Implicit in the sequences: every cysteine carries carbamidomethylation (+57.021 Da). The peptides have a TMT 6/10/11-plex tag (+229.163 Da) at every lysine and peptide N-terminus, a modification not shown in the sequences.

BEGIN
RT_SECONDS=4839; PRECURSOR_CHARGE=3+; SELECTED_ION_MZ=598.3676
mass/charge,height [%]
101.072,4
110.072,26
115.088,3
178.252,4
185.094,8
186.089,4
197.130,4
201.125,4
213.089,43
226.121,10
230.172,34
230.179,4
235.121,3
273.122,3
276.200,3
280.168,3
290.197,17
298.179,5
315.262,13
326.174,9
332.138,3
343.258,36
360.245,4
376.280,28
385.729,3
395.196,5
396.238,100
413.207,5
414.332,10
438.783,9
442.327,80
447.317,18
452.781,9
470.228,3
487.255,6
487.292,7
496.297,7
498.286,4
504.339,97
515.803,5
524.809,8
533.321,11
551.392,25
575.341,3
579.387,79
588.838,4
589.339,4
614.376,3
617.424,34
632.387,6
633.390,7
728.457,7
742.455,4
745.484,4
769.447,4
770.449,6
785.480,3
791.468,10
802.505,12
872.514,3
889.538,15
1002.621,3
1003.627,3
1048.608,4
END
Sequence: LVHPDLSGQIGAK, 99%
PTMs: only the fixed ones
Molecular formula: C75[13C]8H139N19[15N]2O22
Theoretical neutral mass: 1792.0613 Da
Precursor error: +11.0 ppm
Cleavages seen: 11 of 12
Protein: Glycolate oxidase iron-sulfur subunit (Dhaf_4517, B8FWM0)
Location: 362-374
Taxon: Desulfitobacterium hafniense
Termini: one end was not made by the enzyme
Stretches of unproven order: P4-D5
Annotation:
376.280 → y1+
447.317 → y2+
504.339 → y3+
617.424 → y4+
745.484 → y5+
802.505 → y6+
889.538 → y7+
1002.621 → y8+
343.258 → b1+
442.327 → b2+
579.387 → b3+
290.197 → b3++
791.468 → b5+
396.238 → b5++
452.781 → b6++
496.297 → b7++
1048.608 → b8+
524.809 → b8++
588.838 → b9++
728.457 → y5-NH3+
785.480 → y6-NH3+
872.514 → y7-NH3+
487.292 → b7-H2O++
515.803 → b8-H2O++
315.262 → a1+
414.332 → a2+
551.392 → a3+
185.094 → internal-PD-CO
186.089 → internal-GQ
201.125 → internal-LS
213.089 → internal-PD
235.121 → internal-HP
273.122 → internal-SGQ
326.174 → internal-PDL
413.207 → internal-PDLS
470.228 → internal-PDLSG
101.072 → imm Q
110.072 → imm H
230.172 → intact tag
589.339 → b9++ M+1
1003.627 → y8+ M+1

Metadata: The biological source of the sample is Desulfitobacterium hafniense DCB-2. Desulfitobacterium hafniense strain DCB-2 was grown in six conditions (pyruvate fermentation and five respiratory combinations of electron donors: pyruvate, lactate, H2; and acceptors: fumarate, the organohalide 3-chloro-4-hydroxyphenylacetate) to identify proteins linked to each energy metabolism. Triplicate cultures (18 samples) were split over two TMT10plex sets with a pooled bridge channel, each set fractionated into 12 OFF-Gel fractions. The digestion used trypsin. Instrument used: Orbitrap Fusion Lumos. Fragmentation used: HCD.